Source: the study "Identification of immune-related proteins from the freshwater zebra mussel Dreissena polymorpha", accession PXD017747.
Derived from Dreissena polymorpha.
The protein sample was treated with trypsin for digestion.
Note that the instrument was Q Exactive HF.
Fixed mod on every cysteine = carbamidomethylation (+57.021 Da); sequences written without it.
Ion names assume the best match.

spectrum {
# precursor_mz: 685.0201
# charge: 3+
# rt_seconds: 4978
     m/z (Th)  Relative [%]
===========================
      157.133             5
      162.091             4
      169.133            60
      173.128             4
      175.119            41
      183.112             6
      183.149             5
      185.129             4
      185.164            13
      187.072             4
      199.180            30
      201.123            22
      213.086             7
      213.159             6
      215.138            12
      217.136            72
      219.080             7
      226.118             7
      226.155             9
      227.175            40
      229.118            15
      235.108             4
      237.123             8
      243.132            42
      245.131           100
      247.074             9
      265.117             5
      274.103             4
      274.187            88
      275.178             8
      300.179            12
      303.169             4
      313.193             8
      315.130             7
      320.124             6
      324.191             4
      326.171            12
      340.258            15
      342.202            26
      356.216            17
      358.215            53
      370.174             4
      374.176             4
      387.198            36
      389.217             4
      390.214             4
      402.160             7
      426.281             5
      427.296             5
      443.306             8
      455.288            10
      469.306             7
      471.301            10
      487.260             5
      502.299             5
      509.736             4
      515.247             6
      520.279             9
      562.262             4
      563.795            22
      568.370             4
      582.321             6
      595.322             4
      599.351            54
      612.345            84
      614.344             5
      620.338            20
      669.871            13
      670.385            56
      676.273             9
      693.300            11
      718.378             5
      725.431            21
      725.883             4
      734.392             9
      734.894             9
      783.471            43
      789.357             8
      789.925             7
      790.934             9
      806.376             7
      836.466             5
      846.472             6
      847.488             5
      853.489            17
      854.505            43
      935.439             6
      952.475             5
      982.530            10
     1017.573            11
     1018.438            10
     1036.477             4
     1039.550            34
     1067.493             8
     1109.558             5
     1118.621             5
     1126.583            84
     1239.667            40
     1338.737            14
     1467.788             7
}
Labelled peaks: {"y1": 175.119, "y2": 274.187, "y3": 389.217, "y4": 502.299, "y5": 599.351, "y5^2+": 300.179, "y6": 670.385, "y7": 783.471, "y8": 854.505, "y9": 1017.573, "y10": 1118.621, "b3": 390.214, "b5": 562.262, "b6": 693.300, "b9": 1036.477, "y5-NH3": 582.321, "b2-NH3": 226.118, "b6-NH3": 676.273, "b7-NH3": 789.357, "b9-H2O^2+": 509.736, "FGD internal": 320.124, "PID internal": 326.171, "MLE internal": 374.176}
Best match: AK(+43.01)FGDMLETYAIAPIDVR (prob. 75%); or (+43.01)-AKFGDMLETYAIAPIDVR (prob. 15%)
Same sequence; the site is what is uncertain.
Neutral mass: 2052.038 Da